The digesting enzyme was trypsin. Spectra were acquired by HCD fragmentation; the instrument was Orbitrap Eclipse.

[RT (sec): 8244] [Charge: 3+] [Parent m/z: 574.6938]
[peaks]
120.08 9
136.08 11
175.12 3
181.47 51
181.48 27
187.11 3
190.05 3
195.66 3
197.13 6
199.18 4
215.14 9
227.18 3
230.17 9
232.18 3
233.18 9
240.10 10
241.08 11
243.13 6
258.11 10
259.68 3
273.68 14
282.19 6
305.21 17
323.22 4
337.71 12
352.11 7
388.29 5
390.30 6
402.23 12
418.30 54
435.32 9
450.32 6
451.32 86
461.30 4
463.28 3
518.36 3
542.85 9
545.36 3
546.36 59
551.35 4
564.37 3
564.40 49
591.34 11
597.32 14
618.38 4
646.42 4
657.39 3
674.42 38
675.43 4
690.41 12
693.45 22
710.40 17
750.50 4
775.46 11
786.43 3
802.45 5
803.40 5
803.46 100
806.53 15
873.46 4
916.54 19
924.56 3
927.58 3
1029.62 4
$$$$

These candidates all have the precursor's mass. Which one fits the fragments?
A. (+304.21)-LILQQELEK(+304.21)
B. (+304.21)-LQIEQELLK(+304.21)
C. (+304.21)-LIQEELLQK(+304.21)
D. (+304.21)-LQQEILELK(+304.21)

D
Count the b and y ions that match: 4 for A, 6 for B, 2 for C and 10 for D.

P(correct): 0.99
Fragment ions: y1+ +K(+304.21) 451.32, y2+ +L 564.40, y3+ +E 693.45, y4+ +L 806.53, b1+ +(+304.21)-L 418.30, b2+ +Q 546.36, b3+ +Q 674.42, b4+ +E 803.46, b5+ +I 916.54, b6+ +L 1029.62, y3-H2O+ 675.43, b3-NH3+ 657.39, b4-NH3+ 786.43, a1+ 390.30, a2+ 518.36, a3+ 646.42, a4+ 775.46, IL-CO internal 199.18, EI-CO internal 215.14, IL internal 227.18, QE-H2O internal 240.10, EI internal 243.13, QE internal 258.11, cleaved tag 305.21